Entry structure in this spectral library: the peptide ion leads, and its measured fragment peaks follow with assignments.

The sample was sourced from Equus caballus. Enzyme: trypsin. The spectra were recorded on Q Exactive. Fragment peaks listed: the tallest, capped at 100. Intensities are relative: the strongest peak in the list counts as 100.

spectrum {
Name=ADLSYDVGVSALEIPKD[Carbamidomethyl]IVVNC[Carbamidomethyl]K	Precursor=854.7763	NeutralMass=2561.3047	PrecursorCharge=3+
#Ion m/z | Abund | Ion
120.081 | 19 | 
129.102 | 40 | y1-H2O
130.086 | 9 | y1-NH3
132.077 | 5 | 
133.043 | 10 | immonium C(cam)
136.076 | 54 | immonium Y
141.066 | 23 | 
141.102 | 18 | 
143.118 | 18 | 
147.113 | 12 | y1
157.097 | 13 | 
159.077 | 24 | a2
169.097 | 11 | 
173.129 | 16 | 
183.113 | 12 | 
187.071 | 49 | b2
187.108 | 24 | 
201.123 | 49 | 
204.135 | 21 | 
215.103 | 16 | 
223.108 | 35 | 
226.119 | 21 | int. GVS-H2O
226.155 | 15 | 
229.119 | 14 | 
243.134 | 21 | 
244.129 | 9 | int. GVS
251.103 | 17 | 
254.150 | 14 | 
258.145 | 7 | int. VSA
272.124 | 26 | int. DVG
272.160 | 22 | a3
279.097 | 15 | 
283.177 | 10 | 
297.155 | 19 | 
298.139 | 19 | int. DLS-H2O
300.155 | 34 | b3
305.113 | 10 | 
307.144 | 19 | y2
314.171 | 8 | int. ALE
315.167 | 16 | int. GVSA
316.150 | 11 | int. DLS
323.171 | 11 | 
328.186 | 9 | 
341.182 | 16 | 
342.166 | 8 | 
343.197 | 11 | int. VGVS
346.176 | 7 | 
351.167 | 12 | 
364.165 | 28 | 
366.130 | 50 | int. SYD
369.177 | 28 | b4-H2O
371.191 | 11 | int. DVGV
387.187 | 22 | b4
398.203 | 13 | int. PKD[Carbamidomethyl]
401.203 | 28 | int. SALE
404.160 | 8 | y3-NH3
412.183 | 9 | 
419.156 | 14 | 
421.187 | 17 | y3
428.250 | 15 | 
454.267 | 8 | 
478.208 | 37 | 
511.286 | 14 | int. IPKD[Carbamidomethyl]
520.253 | 15 | y4
539.283 | 9 | 
553.336 | 17 | 
557.294 | 14 | 
565.303 | 22 | y9^2
577.277 | 27 | 
610.357 | 11 | int. PKD[Carbamidomethyl]IV
619.322 | 9 | y5
652.406 | 19 | 
709.425 | 16 | int. PKD[Carbamidomethyl]IVV
732.406 | 8 | y6
766.445 | 7 | 
804.454 | 7 | 
899.992 | 7 | y16^2
904.454 | 9 | y7
1112.575 | 11 | y9-NH3
1129.603 | 100 | y9
1242.689 | 16 | y10
1371.722 | 13 | y11
1642.871 | 11 | y14
}
Confidence in the match: 0.85
Also possible: ADLSYDVGVSALEIPK[Carbamidomethyl]DIVVNC[Carbamidomethyl]K, 0.05

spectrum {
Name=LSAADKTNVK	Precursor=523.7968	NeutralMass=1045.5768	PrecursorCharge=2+
#Ion m/z | Abund | Ion
110.072 | 15 | 
115.087 | 18 | 
129.102 | 100 | y1-H2O
130.087 | 50 | y1-NH3
131.082 | 46 | int. SA-CO
147.113 | 78 | y1
159.076 | 45 | int. SA
167.056 | 18 | 
173.129 | 62 | a2
183.113 | 57 | b2-H2O
201.124 | 35 | b2
216.098 | 15 | int. TN
231.098 | 19 | 
254.150 | 29 | b3-H2O
294.181 | 20 | 
300.062 | 18 | 
301.059 | 25 | 
360.224 | 16 | y3
388.219 | 30 | y7^2
423.738 | 34 | y8^2
452.575 | 11 | 
461.271 | 33 | y4
467.253 | 34 | y9^2
589.367 | 33 | y5
700.360 | 10 | 
704.392 | 28 | y6
775.431 | 35 | y7
846.468 | 28 | y8
933.502 | 36 | y9
}
Confidence in the match: 0.99